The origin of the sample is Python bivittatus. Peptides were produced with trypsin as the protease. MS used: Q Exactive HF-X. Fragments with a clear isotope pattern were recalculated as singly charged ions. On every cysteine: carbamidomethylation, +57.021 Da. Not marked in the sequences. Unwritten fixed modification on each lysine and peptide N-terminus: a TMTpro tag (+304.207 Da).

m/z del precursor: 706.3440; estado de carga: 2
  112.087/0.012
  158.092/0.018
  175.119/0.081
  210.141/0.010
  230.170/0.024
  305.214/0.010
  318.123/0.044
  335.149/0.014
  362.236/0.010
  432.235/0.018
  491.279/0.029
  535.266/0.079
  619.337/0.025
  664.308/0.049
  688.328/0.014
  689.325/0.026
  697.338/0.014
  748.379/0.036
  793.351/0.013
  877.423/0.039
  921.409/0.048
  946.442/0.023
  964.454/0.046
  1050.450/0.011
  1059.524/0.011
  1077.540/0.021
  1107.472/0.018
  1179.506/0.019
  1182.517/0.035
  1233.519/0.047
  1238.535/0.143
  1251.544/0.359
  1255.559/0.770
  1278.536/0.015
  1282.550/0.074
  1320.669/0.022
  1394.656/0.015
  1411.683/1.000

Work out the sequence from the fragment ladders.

For precursor m/z 706.3440 and charge 2+: neutral mass 1410.673 Da.

Take water plus a proton (19.018) as the start and read the y series from the C-terminus:
y1 175.119: +156.101 = R
y2 335.149: +160.030 = C(+57.02)
y4 535.266: +200.117 = possibly L/I + S, or T + V
y5 664.308: +129.042 = E
y6 793.351: +129.043 = E
y7 921.409: +128.058 = Q
y8 1050.450: +129.041 = E
Subtracting the last y ion from MH+: 361.23 = G with the terminal +304.21

b-ion ladder, read starting at the N-terminus, from a single proton (1.007):
b1 362.236: +361.229 = G with the terminal +304.21
b2 491.279: +129.043 = E
b3 619.337: +128.058 = Q
b4 748.379: +129.042 = E
b5 877.423: +129.044 = E
b6 964.454: +87.031 = S
b7 1077.540: +113.086 = L/I
Taking water and the last b ion from MH+ leaves 316.13 = possibly C(+57.02) + R

The peptide matched here is GEQEESLCR; its mass is calculated as 1410.673 Da. Telling L from I takes more than these masses.

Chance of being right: 99%
Peak labels: {"112.09": "imm. R-NH3", "158.09": "y1-NH3", "175.12": "y1", "305.21": "tag ion", "318.12": "y2-NH3", "335.15": "y2", "362.24": "b1", "491.28": "b2", "535.27": "y4", "619.34": "b3", "664.31": "y5", "697.34": "precursor-H2O(2+)", "748.38": "b4", "793.35": "y6", "877.42": "b5", "921.41": "y7", "946.44": "b6-H2O", "964.45": "b6", "1050.45": "y8", "1059.52": "b7-H2O", "1077.54": "b7", "1411.68": "precursor"}